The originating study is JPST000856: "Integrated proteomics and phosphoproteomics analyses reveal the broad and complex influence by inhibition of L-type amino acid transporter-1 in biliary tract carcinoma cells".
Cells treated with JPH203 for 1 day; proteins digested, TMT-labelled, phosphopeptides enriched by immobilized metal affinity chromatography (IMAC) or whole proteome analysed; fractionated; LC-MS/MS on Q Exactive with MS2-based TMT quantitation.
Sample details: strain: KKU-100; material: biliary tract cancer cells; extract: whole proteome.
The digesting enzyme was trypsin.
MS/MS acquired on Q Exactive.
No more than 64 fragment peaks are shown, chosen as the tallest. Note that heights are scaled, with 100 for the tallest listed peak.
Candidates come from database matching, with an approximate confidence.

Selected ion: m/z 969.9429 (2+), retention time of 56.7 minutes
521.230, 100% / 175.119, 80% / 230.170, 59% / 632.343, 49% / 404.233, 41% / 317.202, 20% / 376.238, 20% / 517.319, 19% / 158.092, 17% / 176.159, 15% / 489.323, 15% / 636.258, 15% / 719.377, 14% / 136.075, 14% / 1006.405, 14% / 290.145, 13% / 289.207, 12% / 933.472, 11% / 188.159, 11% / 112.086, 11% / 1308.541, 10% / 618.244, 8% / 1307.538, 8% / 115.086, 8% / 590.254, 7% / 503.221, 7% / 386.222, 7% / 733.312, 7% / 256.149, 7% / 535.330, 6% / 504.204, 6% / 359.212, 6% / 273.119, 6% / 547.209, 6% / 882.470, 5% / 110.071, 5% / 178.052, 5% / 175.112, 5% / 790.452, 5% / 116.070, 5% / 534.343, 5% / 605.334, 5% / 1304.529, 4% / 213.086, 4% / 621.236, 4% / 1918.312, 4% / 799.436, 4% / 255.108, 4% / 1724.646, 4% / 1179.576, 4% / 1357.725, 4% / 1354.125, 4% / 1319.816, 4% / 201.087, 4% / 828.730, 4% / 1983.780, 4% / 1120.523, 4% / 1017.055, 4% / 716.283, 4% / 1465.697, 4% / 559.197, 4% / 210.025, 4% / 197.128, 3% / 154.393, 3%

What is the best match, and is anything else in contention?
[TMT6plex]-SSIN[Deamidated]SVDGESPN[Deamidated]GSSDR
Confidence in the match: 99%
Alternatives: none in contention

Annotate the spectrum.
112.086	R-NH3 immonium
158.092	y1-NH3
175.119	y1
213.086	int PN[Deamidated]
230.170	cleaved tag
273.119	y2-NH3
289.207	a1
290.145	y2
317.202	b1
376.238	a2
386.222	b2-H2O
404.233	b2
489.323	a3
503.221	y5-H2O
504.204	y5-NH3
517.319	b3
521.230	y5
559.197	int PN[Deamidated]GSSD
618.244	y6-H2O
632.343	b4
636.258	y6
716.283	y7-NH3
719.377	b5
733.312	y7
933.472	b7
1006.405	y10
1307.538	y13
1308.541	y13 isotope

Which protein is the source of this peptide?
TBC1 domain family member 23 (TBC1D23, Q9NUY8), residues 465 to 481.

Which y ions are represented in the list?
y1, y2, y5, y6, y7, y10 and y13.

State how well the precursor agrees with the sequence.
Theoretical m/z = 969.9399, thus error = +3.1 ppm.

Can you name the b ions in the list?
b1, b2, b3, b4, b5 and b7.